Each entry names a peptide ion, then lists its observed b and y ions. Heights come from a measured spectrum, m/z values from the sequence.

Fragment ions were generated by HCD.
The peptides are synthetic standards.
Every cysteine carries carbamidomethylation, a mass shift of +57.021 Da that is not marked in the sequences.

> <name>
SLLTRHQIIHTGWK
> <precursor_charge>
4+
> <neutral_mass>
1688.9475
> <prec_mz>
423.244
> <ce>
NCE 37
(491.261 100) (y4)
(147.113 77) (y1)
(628.320 74) (y5)
(390.214 63) (y3)
(201.123 58) (b2)
(333.192 38) (y2)
(741.404 32) (y6)
(688.881 26) (y11++)
(314.664 24) (y5++)
(418.741 17) (b7++)
(836.474 6) (b7)
(854.488 6) (y7)
(708.415 6) (b6)
(491.777 5) (y8++)
(638.357 5) (y10++)
(475.283 4) (b8++)
(745.423 4) (y12++)
(497.284 4) (y12+++)

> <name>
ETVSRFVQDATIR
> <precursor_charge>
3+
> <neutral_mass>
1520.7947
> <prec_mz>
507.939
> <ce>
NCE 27
(575.315 100) (y5)
(703.373 99) (y6)
(596.825 97) (y10++)
(646.359 89) (y11++)
(460.288 42) (y4)
(389.251 31) (y3)
(802.442 27) (y7)
(553.309 19) (y9++)
(696.883 17) (y12++)
(175.119 9) (y1)
(288.203 8) (y2)
(231.098 8) (b2)
(352.190 8) (y6++)
(674.349 5) (b12++)
(819.436 4) (b7)
(401.725 4) (y7++)
(720.367 3) (b6)
(230.648 2) (y4++)
(288.161 1) (y5++)
(573.299 1) (b5)
(949.510 1) (y8)
(947.495 1) (b8)

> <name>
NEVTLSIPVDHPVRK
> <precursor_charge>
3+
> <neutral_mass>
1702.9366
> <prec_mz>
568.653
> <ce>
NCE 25
(681.399 100) (y12++)
(244.093 52) (b2)
(574.333 40) (y10++)
(730.933 38) (y13++)
(630.875 29) (y11++)
(343.161 28) (b3)
(474.275 26) (y8++)
(947.542 15) (y8)
(557.293 11) (b5)
(530.817 11) (y9++)
(147.113 10) (y1)
(636.394 8) (y5)
(444.209 5) (b4)
(644.325 3) (b6)
(499.335 3) (y4)
(318.701 3) (y5++)
(751.421 2) (y6)
(779.423 2) (b14++)

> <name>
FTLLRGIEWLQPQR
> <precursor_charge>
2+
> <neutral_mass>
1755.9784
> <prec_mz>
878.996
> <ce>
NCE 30
(1357.763 100) (b11)
(1126.600 97) (y9)
(827.452 93) (y6)
(930.541 78) (b8)
(400.230 77) (y3)
(175.119 75) (y1)
(631.393 47) (b5)
(956.495 32) (y7)
(1582.874 31) (b13)
(1229.704 27) (b10)
(528.289 22) (y4)
(641.373 22) (y5)
(249.123 20) (b2)
(362.207 15) (b3)
(1116.620 14) (b9)
(641.854 11) (y10++)
(1069.579 10) (y8)
(475.292 9) (b4)
(303.178 6) (y2)

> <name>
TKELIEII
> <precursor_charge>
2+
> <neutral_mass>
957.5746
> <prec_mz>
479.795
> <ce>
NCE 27
(714.403 100) (b6)
(132.102 82) (y1)
(827.487 47) (b7)
(245.186 36) (y2)
(585.361 25) (b5)
(472.277 19) (b4)
(357.705 11) (b6++)
(230.150 10) (b2)
(359.193 6) (b3)
(374.229 4) (y3)

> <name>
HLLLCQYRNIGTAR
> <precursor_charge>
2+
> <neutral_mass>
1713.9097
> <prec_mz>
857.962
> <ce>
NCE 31
(251.150 100) (b2)
(175.119 65) (y1)
(364.234 32) (b3)
(732.891 20) (y12++)
(477.318 19) (b4)
(631.352 18) (y6)
(1540.805 17) (b13)
(404.225 15) (y4)
(517.309 13) (y5)
(770.906 13) (b13++)
(246.156 11) (y2)
(789.433 10) (y13++)
(735.388 10) (b12++)
(676.349 9) (y11++)
(637.349 7) (b5)
(928.471 6) (b7)
(1198.615 6) (b9)
(656.353 6) (b10++)
(765.408 5) (b6)
(1311.699 5) (b10)
(619.807 5) (y10++)
(1469.768 5) (b12)
(1084.572 5) (b8)
(684.864 4) (b11++)
(1238.606 4) (y10)

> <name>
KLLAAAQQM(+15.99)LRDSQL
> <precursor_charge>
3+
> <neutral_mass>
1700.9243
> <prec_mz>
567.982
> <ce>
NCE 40
(132.102 100) (y1)
(497.345 92) (b5)
(568.382 52) (b6)
(426.307 44) (b4)
(731.405 27) (y6)
(355.270 26) (b3)
(242.186 22) (b2)
(618.321 20) (y5)
(878.440 9) (y7)
(824.499 8) (b8)
(348.724 6) (b7++)
(284.694 6) (b6++)
(1006.499 6) (y8)
(721.893 4) (b13++)
(787.422 4) (y14++)
(260.160 2) (y2)

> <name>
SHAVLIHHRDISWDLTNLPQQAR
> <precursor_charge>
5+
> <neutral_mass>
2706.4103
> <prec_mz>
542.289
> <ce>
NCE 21
(599.326 100) (y5)
(300.167 59) (y5++)
(666.010 53) (b17+++)
(594.313 16) (b15+++)
(627.995 15) (b16+++)
(556.618 15) (b14+++)
(502.273 13) (y4)
(998.511 12) (b17++)
(834.424 8) (b14++)
(374.215 7) (y3)
(703.704 7) (b18+++)
(890.966 5) (b15++)
(941.490 5) (b16++)
(356.709 5) (y6++)
(225.098 3) (b2)
(650.670 2) (y16+++)
(712.410 1) (y6)
(379.719 1) (b7++)
(464.254 1) (y8++)
(826.453 1) (y7)
(246.156 1) (y2)
(696.356 1) (y17+++)
(175.119 1) (y1)
(413.730 1) (y7++)

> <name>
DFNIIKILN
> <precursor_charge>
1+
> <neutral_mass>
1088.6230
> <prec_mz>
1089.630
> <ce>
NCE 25
(844.493 100) (b7)
(490.230 58) (b4)
(957.577 57) (b8)
(603.314 43) (b5)
(377.146 26) (b3)
(487.324 21) (y4)
(600.408 14) (y5)
(731.409 9) (b6)

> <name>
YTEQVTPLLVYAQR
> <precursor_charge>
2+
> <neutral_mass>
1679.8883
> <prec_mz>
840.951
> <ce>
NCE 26
(959.567 100) (y8)
(1060.615 97) (y9)
(1159.683 32) (y10)
(522.219 16) (b4)
(537.278 16) (y4)
(621.288 13) (b5)
(1287.742 11) (y11)
(636.346 11) (y5)
(722.336 10) (b6)
(265.118 9) (b2)
(749.430 8) (y6)
(1416.785 5) (y12)
(374.215 5) (y3)
(394.161 4) (b3)
(480.287 4) (y8++)
(175.119 2) (y1)
(862.515 2) (y7)
(303.178 2) (y2)
(530.811 2) (y9++)
(1144.625 2) (b10)
(708.896 1) (y12++)
(932.472 1) (b8)
(644.375 1) (y11++)
(1045.556 1) (b9)

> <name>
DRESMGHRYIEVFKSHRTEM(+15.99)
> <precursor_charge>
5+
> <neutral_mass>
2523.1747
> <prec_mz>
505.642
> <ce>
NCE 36
(488.210 100) (b4)
(687.815 36) (b11++)
(166.053 33) (y1)
(401.178 31) (b3)
(485.220 26) (b8++)
(635.984 26) (y15+++)
(272.135 22) (b2)
(526.253 22) (y8++)
(458.879 22) (b11+++)
(776.336 21) (y6)
(566.751 17) (b9++)
(452.719 16) (y7++)
(623.293 15) (b10++)
(378.170 15) (b9+++)
(575.787 14) (y9++)
(689.304 12) (y5)
(552.245 12) (y4)
(388.671 11) (y6++)
(737.349 11) (b12++)
(323.815 10) (b8+++)
(676.272 9) (b6)
(345.155 9) (y5++)
(616.977 8) (y14+++)
(640.309 8) (y10++)
(571.291 6) (y13+++)
(415.865 6) (b10+++)
(904.431 5) (y7)
(619.250 5) (b5)
(810.883 4) (b13++)
(244.609 4) (b4++)
(679.665 3) (y16+++)
(856.433 3) (y13++)
(519.257 3) (y12+++)
(491.902 2) (b12+++)
(384.194 2) (y9+++)
(295.096 1) (y2)